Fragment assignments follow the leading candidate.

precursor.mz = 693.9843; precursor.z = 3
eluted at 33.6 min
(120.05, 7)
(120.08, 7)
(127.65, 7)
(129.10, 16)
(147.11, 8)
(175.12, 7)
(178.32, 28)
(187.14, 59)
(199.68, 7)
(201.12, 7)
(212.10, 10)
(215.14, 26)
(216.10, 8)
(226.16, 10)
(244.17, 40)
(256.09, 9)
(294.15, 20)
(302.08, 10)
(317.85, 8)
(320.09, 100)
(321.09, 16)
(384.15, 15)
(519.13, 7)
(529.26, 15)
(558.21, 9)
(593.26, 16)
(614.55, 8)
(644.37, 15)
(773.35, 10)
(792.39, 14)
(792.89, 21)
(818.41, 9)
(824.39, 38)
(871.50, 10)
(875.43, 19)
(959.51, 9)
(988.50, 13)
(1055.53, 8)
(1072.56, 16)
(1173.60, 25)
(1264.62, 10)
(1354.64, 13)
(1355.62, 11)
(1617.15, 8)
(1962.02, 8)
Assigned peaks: y1 +K 147.11, y2 +M(+15.99) 294.15, y5 +PSD 593.26, y7 +PK 818.41, y8 +G 875.43, y11 +FEL 1264.62, y15 2+ 824.39, b3 +DGM(+15.99) 320.09, y1-H2O 129.10, y5-CH4SO 529.26, y15-CH4SO 2+ 792.39, b3-CH4SO 256.09, b3-H2O 302.08, internal PNGD 384.15, imm F 120.08, y15-CH4SO 2+ 13C 792.89
Peptide call: DGM(+15.99)LPNGDFELGPKPSDM(+15.99)K
Confidence: very strong
Other contenders: none
Calculated mass: 2078.9289 Da | Precursor error: +1.0 ppm | Share of listed intensity explained: 44% | Measured neutral mass: 2078.931 Da | Order not fixed by the main ion series: D1-M3, P5-D8, F9-L11, P13-K14, P15-D17

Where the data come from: The material is from Arabidopsis thaliana. The sample: treatment: anti-FLAG immunoprecipitation. Proteins were subjected to digestion with trypsin. Instrument and fragmentation method: Orbitrap Fusion Lumos, HCD.